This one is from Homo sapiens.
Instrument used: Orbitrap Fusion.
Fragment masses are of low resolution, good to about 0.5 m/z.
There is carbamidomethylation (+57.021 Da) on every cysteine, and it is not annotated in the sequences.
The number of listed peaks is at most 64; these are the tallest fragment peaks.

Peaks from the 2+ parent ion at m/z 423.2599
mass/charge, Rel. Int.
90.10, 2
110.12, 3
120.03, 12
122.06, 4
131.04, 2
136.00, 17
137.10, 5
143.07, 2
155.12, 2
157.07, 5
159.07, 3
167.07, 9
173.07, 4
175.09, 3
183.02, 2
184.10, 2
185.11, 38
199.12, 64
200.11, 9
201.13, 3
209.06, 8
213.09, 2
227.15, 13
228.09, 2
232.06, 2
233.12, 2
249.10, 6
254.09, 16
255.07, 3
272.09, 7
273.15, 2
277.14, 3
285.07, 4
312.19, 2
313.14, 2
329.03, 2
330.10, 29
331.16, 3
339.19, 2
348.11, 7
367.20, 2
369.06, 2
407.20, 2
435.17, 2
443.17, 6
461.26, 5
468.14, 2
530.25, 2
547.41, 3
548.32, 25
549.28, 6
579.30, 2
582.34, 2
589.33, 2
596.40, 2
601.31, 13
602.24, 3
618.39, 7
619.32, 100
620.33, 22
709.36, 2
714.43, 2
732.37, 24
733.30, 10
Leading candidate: LLASLYR[Label:13C(6)15N(4)]
Posterior probability: 0.99
Molecular formula: C33[13C]6H66N6[15N]4O10
Calculated mass: 844.5046 Da
Error: +0.8 ppm
Matched intensity: 72%
Organism: Homo sapiens
Order not shown by the fragments: none
Marked peaks:
* 136.00 = imm. Y
* 167.07 = y1-H2O
* 185.11 = y1
* 199.12 = a2
* 209.06 = b2-H2O
* 227.15 = b2
* 330.10 = y2-H2O
* 348.11 = y2
* 443.17 = y3-H2O
* 461.26 = y3
* 530.25 = y4-H2O
* 548.32 = y4
* 549.28 = y4 isotope
* 601.31 = y5-H2O
* 619.32 = y5
* 620.33 = y5 isotope
* 714.43 = y6-H2O
* 732.37 = y6
* 733.30 = y6 isotope